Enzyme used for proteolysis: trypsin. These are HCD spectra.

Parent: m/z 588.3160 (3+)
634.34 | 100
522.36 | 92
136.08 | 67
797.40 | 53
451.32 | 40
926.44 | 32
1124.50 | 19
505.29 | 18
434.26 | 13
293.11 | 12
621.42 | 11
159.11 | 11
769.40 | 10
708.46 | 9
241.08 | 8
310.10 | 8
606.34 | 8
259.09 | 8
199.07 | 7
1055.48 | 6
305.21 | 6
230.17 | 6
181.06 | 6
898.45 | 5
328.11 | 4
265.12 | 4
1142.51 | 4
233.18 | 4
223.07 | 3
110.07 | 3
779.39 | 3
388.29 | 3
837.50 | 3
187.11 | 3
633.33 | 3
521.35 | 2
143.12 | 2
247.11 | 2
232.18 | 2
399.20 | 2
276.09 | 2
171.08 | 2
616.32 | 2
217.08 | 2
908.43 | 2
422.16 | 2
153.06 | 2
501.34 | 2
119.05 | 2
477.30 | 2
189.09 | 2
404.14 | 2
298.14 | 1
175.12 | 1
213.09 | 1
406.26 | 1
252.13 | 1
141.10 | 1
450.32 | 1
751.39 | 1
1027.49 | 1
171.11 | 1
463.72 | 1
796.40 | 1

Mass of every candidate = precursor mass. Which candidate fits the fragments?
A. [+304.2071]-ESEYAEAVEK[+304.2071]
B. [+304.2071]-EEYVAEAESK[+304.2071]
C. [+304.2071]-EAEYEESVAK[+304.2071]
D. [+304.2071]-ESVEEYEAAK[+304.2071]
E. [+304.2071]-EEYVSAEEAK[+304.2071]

[+304.2071]-EAEYEESVAK[+304.2071], candidate C.

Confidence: confident, 99%
Fragment ions: 136.08 is imm(Y) | 143.12 is int. VA-CO | 159.11 is int. SV-CO | 171.11 is int. VA | 187.11 is int. SV | 189.09 is int. ES-CO | 199.07 is int. ES-H2O | 217.08 is int. ES | 241.08 is int. EE-H2O | 259.09 is int. EE | 265.12 is int. EY-CO | 293.11 is int. EY | 305.21 is whole tag | 404.14 is int. EYE-H2O | 406.26 is a1 | 422.16 is int. EYE | 434.26 is b1 | 451.32 is y1 | 477.30 is a2 | 505.29 is b2 | 522.36 is y2 | 606.34 is a3 | 616.32 is b3-H2O | 621.42 is y3 | 634.34 is b3 | 708.46 is y4 | 769.40 is a4 | 779.39 is b4-H2O | 797.40 is b4 | 837.50 is y5 | 898.45 is a5 | 908.43 is b5-H2O | 926.44 is b5 | 1027.49 is a6 | 1055.48 is b6 | 1124.50 is b7-H2O | 1142.51 is b7